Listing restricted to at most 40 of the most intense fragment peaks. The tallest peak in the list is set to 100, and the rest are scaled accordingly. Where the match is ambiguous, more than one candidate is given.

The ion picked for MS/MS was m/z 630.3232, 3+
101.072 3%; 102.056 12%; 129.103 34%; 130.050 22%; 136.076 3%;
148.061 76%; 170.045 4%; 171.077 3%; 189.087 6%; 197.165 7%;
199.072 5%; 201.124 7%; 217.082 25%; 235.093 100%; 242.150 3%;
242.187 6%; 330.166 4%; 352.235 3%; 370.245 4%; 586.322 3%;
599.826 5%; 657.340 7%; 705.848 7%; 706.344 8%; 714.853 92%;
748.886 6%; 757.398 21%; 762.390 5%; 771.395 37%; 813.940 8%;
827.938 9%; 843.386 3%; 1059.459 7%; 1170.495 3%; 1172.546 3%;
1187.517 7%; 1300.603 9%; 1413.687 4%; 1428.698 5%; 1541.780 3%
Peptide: KLQSEVDRLEDDLLSE (very strong)
Mods: none
Share of listed intensity explained: 77%
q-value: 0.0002
Peak identities: 101.072 -> immonium Q, 102.056 -> immonium E, 130.050 -> y1-H2O, 148.061 -> y1, 201.124 -> internal LS, 217.082 -> y2-H2O, 235.093 -> y2, 242.150 -> internal LQ, 242.187 -> b2, 330.166 -> y3-H2O, 352.235 -> b3-H2O, 370.245 -> b3, 586.322 -> b5, 599.826 -> b10^2, 657.340 -> b11^2, 705.848 -> b12-H2O^2, 706.344 -> b12-NH3^2, 714.853 -> b12^2, 762.390 -> b13-H2O^2, 771.395 -> b13^2, 827.938 -> b14^2, 1428.698 -> b12, 1541.780 -> b13

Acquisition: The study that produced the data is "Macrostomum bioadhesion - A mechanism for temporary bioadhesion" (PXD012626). Organism(s): Macrostomum lignano. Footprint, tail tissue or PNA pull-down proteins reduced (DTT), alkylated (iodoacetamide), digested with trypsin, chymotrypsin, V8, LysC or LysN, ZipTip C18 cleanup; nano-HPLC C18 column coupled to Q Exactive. Conditions of this sample: strain: DV1; material: tail tissue; extract: deglycosylated. The sample was digested using Lys-N. Spectra from Q Exactive, fragmentation method HCD.